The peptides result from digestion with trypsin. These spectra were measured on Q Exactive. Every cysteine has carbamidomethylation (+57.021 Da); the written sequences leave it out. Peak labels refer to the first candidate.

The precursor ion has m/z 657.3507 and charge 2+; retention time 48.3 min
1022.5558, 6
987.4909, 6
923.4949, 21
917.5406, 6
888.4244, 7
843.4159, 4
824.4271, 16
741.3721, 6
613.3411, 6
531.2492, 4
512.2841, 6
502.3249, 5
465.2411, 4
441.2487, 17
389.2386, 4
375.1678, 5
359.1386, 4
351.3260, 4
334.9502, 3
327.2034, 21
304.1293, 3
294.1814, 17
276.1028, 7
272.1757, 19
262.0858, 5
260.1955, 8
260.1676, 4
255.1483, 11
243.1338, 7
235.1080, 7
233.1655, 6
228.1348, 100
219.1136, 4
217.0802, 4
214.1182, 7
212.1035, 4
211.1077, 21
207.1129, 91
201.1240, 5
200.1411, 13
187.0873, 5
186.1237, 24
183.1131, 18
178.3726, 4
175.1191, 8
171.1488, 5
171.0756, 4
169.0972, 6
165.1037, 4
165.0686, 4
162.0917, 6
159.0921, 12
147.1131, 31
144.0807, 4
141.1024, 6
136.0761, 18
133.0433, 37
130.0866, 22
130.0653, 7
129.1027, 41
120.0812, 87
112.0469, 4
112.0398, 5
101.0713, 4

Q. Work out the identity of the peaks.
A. 101.0713 (imm Q), 120.0812 (imm F), 129.1027 (y1-H2O), 130.0866 (y1-NH3), 147.1131 (y1), 186.1237 (NV-CO internal), 200.1411 (a2), 211.1077 (b2-NH3), 214.1182 (NV internal), 219.1136 (AF internal), 228.1348 (b2), 276.1028 (M(+15.99)Q internal), 294.1814 (y2), 327.2034 (b3), 375.1678 (VM(+15.99)Q internal), 441.2487 (y3), 512.2841 (y4), 613.3411 (y5), 824.4271 (y7-CH4SO), 888.4244 (y7), 923.4949 (y8-CH4SO), 987.4909 (y8)

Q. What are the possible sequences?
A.
1) INVVM(+15.99)QTAFFK, 99%

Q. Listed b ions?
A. b2 and b3.

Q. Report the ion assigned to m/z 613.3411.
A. The peak at m/z 613.3411 belongs to y5, i.e. the last 5 residues (TAFFK), charge 1+.

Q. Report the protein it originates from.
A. Pyruvate:ferredoxin (Flavodoxin) oxidoreductase (HMPREF9195_00206, A0AA87NRN2, Treponema medium), residues 565 to 575 (shared; other genes: 1).

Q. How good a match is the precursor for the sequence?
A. Calculated m/z: 657.3497; error: +1.4 ppm.